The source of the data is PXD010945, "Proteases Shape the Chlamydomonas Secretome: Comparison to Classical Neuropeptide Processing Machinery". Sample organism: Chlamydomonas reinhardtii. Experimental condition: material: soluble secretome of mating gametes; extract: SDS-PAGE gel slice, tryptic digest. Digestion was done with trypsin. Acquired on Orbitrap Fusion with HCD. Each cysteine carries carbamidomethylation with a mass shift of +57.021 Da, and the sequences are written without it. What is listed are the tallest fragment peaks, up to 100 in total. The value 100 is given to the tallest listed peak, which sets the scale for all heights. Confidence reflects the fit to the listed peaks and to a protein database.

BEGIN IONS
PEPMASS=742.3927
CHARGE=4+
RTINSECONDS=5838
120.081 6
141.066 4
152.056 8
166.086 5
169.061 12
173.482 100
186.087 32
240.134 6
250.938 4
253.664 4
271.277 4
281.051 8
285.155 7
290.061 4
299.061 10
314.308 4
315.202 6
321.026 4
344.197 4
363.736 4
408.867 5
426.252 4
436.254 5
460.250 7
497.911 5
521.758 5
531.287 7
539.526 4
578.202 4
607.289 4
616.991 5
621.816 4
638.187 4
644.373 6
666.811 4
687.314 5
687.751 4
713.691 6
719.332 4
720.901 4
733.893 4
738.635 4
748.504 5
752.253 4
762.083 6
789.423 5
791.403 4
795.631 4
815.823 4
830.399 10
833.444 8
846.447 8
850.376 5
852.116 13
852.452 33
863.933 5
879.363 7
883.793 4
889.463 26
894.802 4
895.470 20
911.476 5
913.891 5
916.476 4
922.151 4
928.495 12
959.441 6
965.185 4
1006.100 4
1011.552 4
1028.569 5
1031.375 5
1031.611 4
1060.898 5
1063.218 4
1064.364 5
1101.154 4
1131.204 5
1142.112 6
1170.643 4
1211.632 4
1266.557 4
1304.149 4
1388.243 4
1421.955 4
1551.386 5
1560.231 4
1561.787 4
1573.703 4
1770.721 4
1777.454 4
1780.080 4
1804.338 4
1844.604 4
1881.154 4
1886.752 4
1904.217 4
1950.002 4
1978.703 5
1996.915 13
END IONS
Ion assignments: 169.061 b2-NH3 | 186.087 b2 | 285.155 b3 | 460.250 y5 | 531.287 y6 | 644.373 y7 | 713.691 b22³⁺ | 852.116 y27³⁺ | 852.452 y27³⁺ iso1 | 894.802 y28³⁺ | 895.470 b9 | 911.476 y20²⁺ | 1011.552 y11-NH3 | 1028.569 y11 | 1170.643 y13
Plausible peptides:
1. ANVQGNTPLHLAAVN[+0.9840]GHTAAAEALLAAGANK (favoured, 75%)